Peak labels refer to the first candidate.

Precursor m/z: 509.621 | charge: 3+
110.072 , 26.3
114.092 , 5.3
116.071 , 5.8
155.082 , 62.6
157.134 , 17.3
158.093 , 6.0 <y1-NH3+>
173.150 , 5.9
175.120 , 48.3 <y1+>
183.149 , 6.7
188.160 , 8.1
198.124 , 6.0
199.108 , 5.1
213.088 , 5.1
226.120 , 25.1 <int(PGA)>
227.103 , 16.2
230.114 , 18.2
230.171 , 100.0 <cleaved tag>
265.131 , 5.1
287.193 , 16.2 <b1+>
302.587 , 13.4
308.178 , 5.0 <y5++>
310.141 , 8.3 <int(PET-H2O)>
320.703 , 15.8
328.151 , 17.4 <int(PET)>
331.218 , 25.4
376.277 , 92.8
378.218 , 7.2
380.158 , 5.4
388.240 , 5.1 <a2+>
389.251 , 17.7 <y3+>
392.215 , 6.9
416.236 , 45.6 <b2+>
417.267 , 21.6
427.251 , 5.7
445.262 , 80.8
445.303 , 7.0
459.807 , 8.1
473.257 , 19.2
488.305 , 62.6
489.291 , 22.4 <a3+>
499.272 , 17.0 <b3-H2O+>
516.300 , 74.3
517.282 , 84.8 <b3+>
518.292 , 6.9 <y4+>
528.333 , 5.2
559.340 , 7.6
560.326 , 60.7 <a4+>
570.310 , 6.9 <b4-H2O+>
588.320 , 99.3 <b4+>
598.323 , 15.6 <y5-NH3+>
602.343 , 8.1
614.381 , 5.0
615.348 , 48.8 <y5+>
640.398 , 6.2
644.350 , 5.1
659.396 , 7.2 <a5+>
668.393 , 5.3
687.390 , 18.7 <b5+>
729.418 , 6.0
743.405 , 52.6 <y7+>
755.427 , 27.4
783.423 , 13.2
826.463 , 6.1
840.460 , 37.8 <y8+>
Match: [TMT6plex]-GETAVPGAPETLR
Match probability: 99%
Formula: C63[13C]4H112N17[15N]O22 | Monoisotopic mass: 1525.8303 Da | Intensity explained: 51% | Bond coverage: 10 of 12 | From protein: Glycerol-3-phosphate phosphatase (Pgp, Q8CHP8) | Protein's organism: Mus musculus

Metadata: Species: Mus musculus. Experimental condition: material: skeletal muscle. Proteins were proteolysed with trypsin. Mass spectrometer: Q Exactive HF.